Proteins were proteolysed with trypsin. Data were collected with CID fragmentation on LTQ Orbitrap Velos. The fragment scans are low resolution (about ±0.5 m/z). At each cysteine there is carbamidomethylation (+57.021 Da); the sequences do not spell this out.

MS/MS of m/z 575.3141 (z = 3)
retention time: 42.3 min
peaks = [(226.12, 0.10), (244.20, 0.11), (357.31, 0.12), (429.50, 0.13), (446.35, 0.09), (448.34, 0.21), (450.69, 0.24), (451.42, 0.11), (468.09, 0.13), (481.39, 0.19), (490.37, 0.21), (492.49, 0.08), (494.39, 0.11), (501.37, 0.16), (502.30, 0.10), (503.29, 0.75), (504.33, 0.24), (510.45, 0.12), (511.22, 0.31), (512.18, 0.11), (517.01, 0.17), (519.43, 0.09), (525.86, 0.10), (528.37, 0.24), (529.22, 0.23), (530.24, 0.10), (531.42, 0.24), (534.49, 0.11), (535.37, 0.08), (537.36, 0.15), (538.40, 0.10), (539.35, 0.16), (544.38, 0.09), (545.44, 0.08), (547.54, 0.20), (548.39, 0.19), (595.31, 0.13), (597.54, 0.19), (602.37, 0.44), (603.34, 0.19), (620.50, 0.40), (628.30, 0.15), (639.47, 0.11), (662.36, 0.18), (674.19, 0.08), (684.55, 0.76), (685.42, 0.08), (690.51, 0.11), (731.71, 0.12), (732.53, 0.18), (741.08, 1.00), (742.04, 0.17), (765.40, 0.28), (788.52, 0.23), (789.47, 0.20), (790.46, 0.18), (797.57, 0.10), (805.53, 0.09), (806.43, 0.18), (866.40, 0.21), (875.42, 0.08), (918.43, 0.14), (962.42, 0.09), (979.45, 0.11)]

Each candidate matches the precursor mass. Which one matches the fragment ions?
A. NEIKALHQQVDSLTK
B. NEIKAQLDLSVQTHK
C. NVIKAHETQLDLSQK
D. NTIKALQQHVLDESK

Option A.

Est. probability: 0.99
Annotation:
741.08,y13++
684.55,y12++
620.50,y11++
528.37,y9++ or a5
448.34,y4
806.43,b7
662.36,y6
918.43,y8
357.31,b3
244.20,b2
226.12,b2-H2O
805.53,y14++
674.19,b12-NH3++